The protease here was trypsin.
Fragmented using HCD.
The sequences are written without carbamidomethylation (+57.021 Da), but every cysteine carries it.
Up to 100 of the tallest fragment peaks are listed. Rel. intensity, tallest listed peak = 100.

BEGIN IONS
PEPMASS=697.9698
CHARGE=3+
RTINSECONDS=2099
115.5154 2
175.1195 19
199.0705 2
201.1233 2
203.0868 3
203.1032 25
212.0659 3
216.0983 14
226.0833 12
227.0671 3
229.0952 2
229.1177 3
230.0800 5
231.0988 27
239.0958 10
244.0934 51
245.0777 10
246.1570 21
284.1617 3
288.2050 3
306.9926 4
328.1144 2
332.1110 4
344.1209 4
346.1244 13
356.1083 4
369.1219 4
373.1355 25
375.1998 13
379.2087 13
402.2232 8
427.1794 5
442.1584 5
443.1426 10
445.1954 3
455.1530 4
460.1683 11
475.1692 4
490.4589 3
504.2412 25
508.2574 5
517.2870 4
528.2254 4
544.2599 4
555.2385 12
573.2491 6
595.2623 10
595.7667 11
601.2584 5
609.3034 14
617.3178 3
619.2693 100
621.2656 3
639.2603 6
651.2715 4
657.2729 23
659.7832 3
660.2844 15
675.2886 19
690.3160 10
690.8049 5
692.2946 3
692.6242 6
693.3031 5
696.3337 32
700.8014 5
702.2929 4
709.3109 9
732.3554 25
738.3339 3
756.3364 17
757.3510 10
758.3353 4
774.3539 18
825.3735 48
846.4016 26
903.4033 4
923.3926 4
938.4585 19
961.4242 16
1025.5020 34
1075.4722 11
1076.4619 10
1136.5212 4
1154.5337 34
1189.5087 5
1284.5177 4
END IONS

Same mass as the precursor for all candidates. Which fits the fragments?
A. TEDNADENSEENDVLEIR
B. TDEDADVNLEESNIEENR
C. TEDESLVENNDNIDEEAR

C, i.e. TEDESLVENNDNIDEEAR. b and y ions that find a matching peak: 5 for A, 2 for B and 19 for C.

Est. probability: 99%
Peak assignments:
* 175.1195 = y1
* 201.1233 = int SL
* 203.1032 = a2
* 216.0983 = int EN-CO
* 226.0833 = int EN-H2O
* 227.0671 = int ED-H2O
* 229.0952 = int NN
* 229.1177 = int VE
* 230.0800 = int ND
* 231.0988 = b2
* 244.0934 = int EN
* 245.0777 = int ED
* 246.1570 = y2
* 328.1144 = b3-H2O
* 332.1110 = int DES
* 344.1209 = int NND
* 346.1244 = b3
* 375.1998 = y3
* 445.1954 = int DESL
* 475.1692 = b4
* 504.2412 = y4
* 595.2623 = y10++
* 595.7667 = y10++ isotope
* 601.2584 = y5-H2O
* 619.2693 = y5
* 651.2715 = y11-NH3++
* 657.2729 = b6-H2O
* 659.7832 = y11++
* 675.2886 = b6
* 692.2946 = precursor-NH3+++
* 692.6242 = precursor-NH3+++ isotope
* 700.8014 = y12-NH3++
* 709.3109 = y12++
* 732.3554 = y6
* 756.3364 = b7-H2O
* 757.3510 = y13-NH3++
* 774.3539 = b7
* 846.4016 = y7
* 903.4033 = b8
* 961.4242 = y8
* 1075.4722 = y9
* 1189.5087 = y10